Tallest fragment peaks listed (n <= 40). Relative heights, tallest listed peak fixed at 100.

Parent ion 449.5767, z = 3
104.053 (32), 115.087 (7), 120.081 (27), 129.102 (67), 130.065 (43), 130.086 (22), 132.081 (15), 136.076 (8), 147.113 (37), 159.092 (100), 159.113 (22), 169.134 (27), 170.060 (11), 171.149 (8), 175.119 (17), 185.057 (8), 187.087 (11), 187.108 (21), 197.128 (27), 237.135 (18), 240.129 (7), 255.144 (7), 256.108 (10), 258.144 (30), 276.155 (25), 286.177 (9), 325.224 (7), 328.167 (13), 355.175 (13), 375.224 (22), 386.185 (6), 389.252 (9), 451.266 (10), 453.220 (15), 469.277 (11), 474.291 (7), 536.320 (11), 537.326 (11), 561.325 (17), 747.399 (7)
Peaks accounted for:
y1 147.113
y2 276.155
y3 375.224
y4 474.291
y5 561.325
y6 747.399
b5 469.277
y1-H2O 129.102
y1-NH3 130.086
y2-H2O 258.144
b3-H2O 255.144
b5-H2O 451.266
int(SV-CO) 159.113
int(PV-CO) 169.134
int(SV) 187.108
int(PV) 197.128
int(SVV) 286.177
int(KPV) 325.224
int(PVM) 328.167
imm(M) 104.053
imm(W) 159.092
Possible sequences:
- GSKPVMWSVVEK (0.99)
Formula: C61H99N15O17S | Calculated mass: 1345.7064 Da | Mass error: +1.4 ppm | Measured neutral mass: 1345.708 Da | Stretches of unproven order: G1-V5

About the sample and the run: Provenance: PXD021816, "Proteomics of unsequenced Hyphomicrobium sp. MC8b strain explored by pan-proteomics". The biological source of the sample is Hyphomicrobium sp. MC8b. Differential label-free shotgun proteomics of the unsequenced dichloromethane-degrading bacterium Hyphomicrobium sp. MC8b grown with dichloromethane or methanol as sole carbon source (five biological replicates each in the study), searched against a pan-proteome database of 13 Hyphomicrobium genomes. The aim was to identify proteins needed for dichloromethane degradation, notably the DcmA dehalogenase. The sample: strain: MC8b; material: cells; medium: mineral minimal medium; time: exponential phase; genome: PRJEB40967. The digesting enzyme was trypsin. The instrument used was Q Exactive HF.